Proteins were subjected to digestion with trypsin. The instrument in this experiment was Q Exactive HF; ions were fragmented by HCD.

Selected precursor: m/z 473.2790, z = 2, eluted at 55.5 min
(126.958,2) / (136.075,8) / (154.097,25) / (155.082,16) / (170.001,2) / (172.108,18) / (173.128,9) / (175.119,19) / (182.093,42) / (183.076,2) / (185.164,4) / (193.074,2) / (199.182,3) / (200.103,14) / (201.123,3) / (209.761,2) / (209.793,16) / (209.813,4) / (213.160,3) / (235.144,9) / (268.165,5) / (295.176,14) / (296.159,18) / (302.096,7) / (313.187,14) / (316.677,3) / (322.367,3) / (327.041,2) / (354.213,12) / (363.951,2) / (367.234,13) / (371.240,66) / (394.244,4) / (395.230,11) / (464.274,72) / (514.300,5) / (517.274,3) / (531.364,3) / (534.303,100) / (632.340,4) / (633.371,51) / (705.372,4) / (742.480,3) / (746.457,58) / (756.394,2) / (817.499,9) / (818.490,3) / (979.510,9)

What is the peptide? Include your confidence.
{"QALVYPVR": "high"}

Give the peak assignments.
- 175.119: y1+
- 371.240: y3+
- 534.303: y4+
- 633.371: y5+
- 746.457: y6+
- 817.499: y7+
- 200.103: b2+
- 313.187: b3+
- 354.213: y3-NH3+
- 517.274: y4-NH3+
- 182.093: b2-H2O+
- 183.076: b2-NH3+
- 295.176: b3-H2O+
- 296.159: b3-NH3+
- 394.244: b4-H2O+
- 395.230: b4-NH3+
- 172.108: a2+
- 464.274: parent-H2O++
- 185.164: internal LV-CO
- 213.160: internal LV
- 136.075: Imm-Y

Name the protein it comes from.
Cd(2+)-exporting ATPase (BSQ50_11965, A0A3Q8CE83, Liquorilactobacillus nagelii), residues 596 to 603.

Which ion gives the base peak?
m/z 534.303 is due to y4+, that is, the last 4 residues (YPVR), charge 1+.

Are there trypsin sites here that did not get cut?
No site was missed.